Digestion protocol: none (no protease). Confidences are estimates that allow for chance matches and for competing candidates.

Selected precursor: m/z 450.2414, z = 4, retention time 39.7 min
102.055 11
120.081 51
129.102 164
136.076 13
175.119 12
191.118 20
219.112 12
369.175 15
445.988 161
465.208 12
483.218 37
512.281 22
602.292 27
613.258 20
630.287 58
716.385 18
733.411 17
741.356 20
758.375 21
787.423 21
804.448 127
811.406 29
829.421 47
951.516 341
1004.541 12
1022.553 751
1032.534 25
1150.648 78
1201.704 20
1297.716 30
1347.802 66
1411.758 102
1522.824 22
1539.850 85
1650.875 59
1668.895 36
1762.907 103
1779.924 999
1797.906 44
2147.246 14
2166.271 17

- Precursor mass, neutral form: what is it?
  A neutral mass of 1796.936 Da follows from (m/z − 1.00728) × 4.

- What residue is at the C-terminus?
  Residue: arginine (R).

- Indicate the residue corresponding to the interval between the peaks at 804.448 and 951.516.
  The step is 147.068; phenylalanine (F) has residue mass 147.068 and matches it.

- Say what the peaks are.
  175.119 → y1 +R
733.411 → y6
804.448 → y7 +A
951.516 → y8 +F
1022.553 → y9 +A
1150.648 → y10 +K
1297.716 → y11 +F
1411.758 → y12 +N
1539.850 → y13 +K
1668.895 → y14 +E
716.385 → y6-NH3
787.423 → y7-NH3
1004.541 → y9-H2O
1522.824 → y13-NH3
1650.875 → y14-H2O
369.175 → b3-H2O
483.218 → b4-H2O
630.287 → b5-H2O
758.375 → b6-H2O
829.421 → b7-H2O
102.055 → a1
445.988 → p-NH3(4+)
191.118 → internal-AF-CO
219.112 → internal-AF
120.081 → Imm-F

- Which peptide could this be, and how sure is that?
  EEKNFKAFASLRMAR, confident

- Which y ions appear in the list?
  y1, y6, y7, y8, y9, y10, y11, y12, y13 and y14.